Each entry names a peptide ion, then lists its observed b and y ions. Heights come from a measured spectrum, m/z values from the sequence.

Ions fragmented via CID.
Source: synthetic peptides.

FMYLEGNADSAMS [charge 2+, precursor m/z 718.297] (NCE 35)
237.090 8 y(2)
279.116 6 b(2)
308.127 2 y(3)
395.159 4 y(4)
442.180 18 b(3)
510.186 12 y(5)
555.264 25 b(4)
581.224 28 y(6)
684.306 48 b(5)
695.266 36 y(7)
741.328 7 b(6)
752.288 43 y(8)
855.371 22 b(7)
881.331 38 y(9)
926.408 19 b(8)
994.415 21 y(10)
1041.435 15 b(9)
1128.467 7 b(10)
1157.478 7 y(11)
1199.504 100 b(11)
1288.518 1 y(12)
1330.544 3 b(12)

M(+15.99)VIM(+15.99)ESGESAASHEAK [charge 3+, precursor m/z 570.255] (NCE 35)
218.150 3 y(2)
247.111 9 b(2)
286.145 2 y(5)++
321.664 1 y(6)++
347.193 1 y(3)
357.182 3 y(7)++
360.195 9 b(3)
400.698 4 y(8)++
465.220 2 y(9)++
484.251 9 y(4)
507.231 6 b(4)
537.247 20 y(11)++
601.768 8 y(12)++
636.273 4 b(5)
642.321 8 y(6)
675.286 31 y(13)++
681.787 4 b(13)++
713.358 4 y(7)
723.305 4 b(6)
731.828 100 y(14)++
746.308 12 b(14)++
780.327 3 b(7)
781.362 15 y(15)++
781.827 15 b(15)++
800.390 4 y(8)
909.369 2 b(8)
929.432 1 y(9)
986.454 1 y(10)
996.401 1 b(9)
1073.486 1 y(11)
1138.475 1 b(11)
1202.528 1 y(12)

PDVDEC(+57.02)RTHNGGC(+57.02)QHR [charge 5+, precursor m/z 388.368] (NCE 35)
147.417 1 y(3)+++
156.593 2 y(2)++
175.119 9 y(1)
213.087 12 b(2)
220.622 1 y(3)++
276.789 5 y(7)+++
300.637 4 y(4)++
312.155 19 b(3)
312.178 19 y(2)
322.475 3 y(8)+++
329.148 9 y(5)++
356.158 11 y(9)+++
357.659 30 y(6)++
370.826 42 b(9)+++
408.192 8 y(10)+++
408.840 22 b(10)+++
414.680 23 y(7)++
427.182 36 b(4)
427.847 27 b(11)+++
436.682 4 b(7)++
440.236 4 y(3)
446.855 8 b(12)+++
461.535 100 y(11)+++
483.210 1 y(8)++
487.206 6 b(8)++
500.198 1 b(13)+++
504.549 15 y(12)+++
533.733 6 y(9)++
542.884 99 b(14)+++
542.892 99 y(13)+++
555.735 29 b(9)++
556.225 29 b(5)
588.571 1 b(15)+++
600.267 2 y(4)
611.784 1 y(10)++
612.757 1 b(10)++
614.257 1 y(15)+++
641.267 1 b(11)++
657.289 1 y(5)
669.778 1 b(12)++
691.799 1 y(11)++
714.310 1 y(6)
716.256 1 b(6)
828.353 1 y(7)
863.368 1 y(14)++
973.404 1 b(8)

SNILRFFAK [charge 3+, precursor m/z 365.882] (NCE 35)
147.113 4 y(1)
183.113 3 y(3)++
202.082 21 b(2)
218.150 4 y(2)
256.647 3 y(4)++
315.166 8 b(3)
334.698 31 y(5)++
365.218 1 y(3)
366.214 6 b(6)++
391.240 33 y(6)++
428.250 3 b(4)
447.782 100 y(7)++
475.266 2 b(8)++
504.803 17 y(8)++
512.287 8 y(4)
584.352 2 b(5)
731.420 1 b(6)

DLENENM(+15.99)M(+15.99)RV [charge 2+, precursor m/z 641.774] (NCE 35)
229.118 26 b(2)
274.187 17 y(2)
358.161 26 b(3)
406.175 4 y(6)++
421.223 31 y(3)
463.197 16 y(7)++
472.204 21 b(4)
527.718 100 y(8)++
568.258 34 y(4)
583.234 94 b(9)++
584.260 24 y(9)++
601.246 59 b(5)
682.301 76 y(5)
715.289 8 b(6)
811.344 31 y(6)
862.325 13 b(7)
925.387 96 y(7)
1009.360 9 b(8)
1054.429 16 y(8)
1165.461 1 b(9)
1167.513 1 y(9)

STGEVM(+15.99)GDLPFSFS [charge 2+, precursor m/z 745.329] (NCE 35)
246.108 1 b(3)
253.118 4 y(2)
340.150 7 y(3)
375.151 5 b(4)
474.219 7 b(5)
487.219 2 y(4)
584.271 100 y(5)
621.255 17 b(6)
678.276 8 b(7)
697.356 21 y(6)
793.303 22 b(8)
812.383 2 y(7)
869.404 21 y(8)
906.387 89 b(9)
1003.440 2 b(10)
1016.439 16 y(9)
1115.508 9 y(10)
1150.509 27 b(11)
1237.541 15 b(12)
1244.550 1 y(11)
1301.572 1 y(12)
1384.609 1 b(13)
1402.620 1 y(13)

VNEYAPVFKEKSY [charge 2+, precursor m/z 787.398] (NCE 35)
269.113 2 y(2)
343.161 9 b(3)
397.208 4 y(3)
401.211 1 y(6)++
499.271 3 y(8)++
506.225 4 b(4)
526.251 5 y(4)
534.790 2 y(9)++
577.262 15 b(5)
589.298 1 b(10)++
616.322 6 y(10)++
653.346 14 b(11)++
654.346 13 y(5)
674.314 3 b(6)
680.843 12 y(11)++
696.862 51 b(12)++
737.864 13 y(12)++
773.383 5 b(7)
801.414 15 y(6)
900.483 2 y(7)
920.451 5 b(8)
997.535 100 y(8)
1048.546 2 b(9)
1068.572 31 y(9)
1177.589 12 b(10)
1231.636 12 y(10)
1305.684 7 b(11)
1360.678 5 y(11)
1392.716 1 b(12)
1474.721 1 y(12)